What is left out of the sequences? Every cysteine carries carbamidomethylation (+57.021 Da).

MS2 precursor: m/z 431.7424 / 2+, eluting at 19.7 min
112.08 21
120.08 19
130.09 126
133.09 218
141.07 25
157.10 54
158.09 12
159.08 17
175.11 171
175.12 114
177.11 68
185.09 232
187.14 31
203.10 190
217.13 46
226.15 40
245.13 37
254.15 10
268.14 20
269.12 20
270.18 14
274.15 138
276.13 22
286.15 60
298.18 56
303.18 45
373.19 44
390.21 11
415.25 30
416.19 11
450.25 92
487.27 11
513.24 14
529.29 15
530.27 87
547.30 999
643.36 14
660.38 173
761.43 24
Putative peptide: TTIPFQR
Match confidence: secure, 99%
Mods: none
Molecular formula: C39H63N11O11
Calculated mass: 861.4709 Da
Mass error: -0.7 ppm
Intensity explained: 78%
Bonds covered: 6 of 6
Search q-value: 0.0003
Neutral mass: 861.470 Da
Labelled peaks:
y1: 175.12
y2: 303.18
y3: 450.25
y4: 547.30
y4^2: 274.15
y5: 660.38
y6: 761.43
b2: 203.10
y1-17: 158.09
y2-17: 286.15
y4-18: 529.29
y4-17: 530.27
y5-17: 643.36
b2-18: 185.09
b3-18: 298.18
a2: 175.11
int PF-28: 217.13
int PF: 245.13
int FQ: 276.13
int PFQ: 373.19
imm F: 120.08

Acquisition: For digestion, trypsin was used. Mass spectrometer: Q Exactive.